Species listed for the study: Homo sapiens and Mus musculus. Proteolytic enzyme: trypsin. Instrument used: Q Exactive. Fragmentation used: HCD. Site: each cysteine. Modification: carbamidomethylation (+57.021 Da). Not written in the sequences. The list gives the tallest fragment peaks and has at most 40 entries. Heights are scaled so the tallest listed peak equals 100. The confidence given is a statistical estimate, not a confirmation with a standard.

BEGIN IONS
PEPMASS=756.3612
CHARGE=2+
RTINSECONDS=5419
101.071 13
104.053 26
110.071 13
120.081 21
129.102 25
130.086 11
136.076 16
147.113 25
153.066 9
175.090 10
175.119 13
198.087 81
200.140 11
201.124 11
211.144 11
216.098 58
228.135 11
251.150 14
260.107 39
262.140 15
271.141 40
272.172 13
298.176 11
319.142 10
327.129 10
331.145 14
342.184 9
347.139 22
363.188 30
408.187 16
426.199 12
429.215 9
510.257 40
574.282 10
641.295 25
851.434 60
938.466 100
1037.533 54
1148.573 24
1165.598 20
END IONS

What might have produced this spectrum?
GSAMQVSPLMFTDK [90%]

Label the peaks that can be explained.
{"101.071": "Q immonium", "104.053": "M immonium", "120.081": "F immonium", "129.102": "y1-H2O", "130.086": "y1-NH3", "147.113": "y1", "198.087": "b3-H2O", "200.140": "QV-CO internal", "211.144": "PL internal", "216.098": "b3", "228.135": "QV internal", "260.107": "MQ internal", "262.140": "y2", "298.176": "SPL internal", "319.142": "a4", "331.145": "AMQ internal", "342.184": "PLM internal", "347.139": "b4", "363.188": "y3", "429.215": "SPLM internal", "510.257": "y4", "641.295": "y5", "851.434": "y7", "938.466": "y8", "1037.533": "y9", "1148.573": "y10-NH3", "1165.598": "y10"}

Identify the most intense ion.
mz=938.466; ion=y8; description=the last 8 residues (SPLMFTDK), charge 1+

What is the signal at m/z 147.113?
What appears at m/z 147.113 is y1, namely the last residue (K), charge 1+.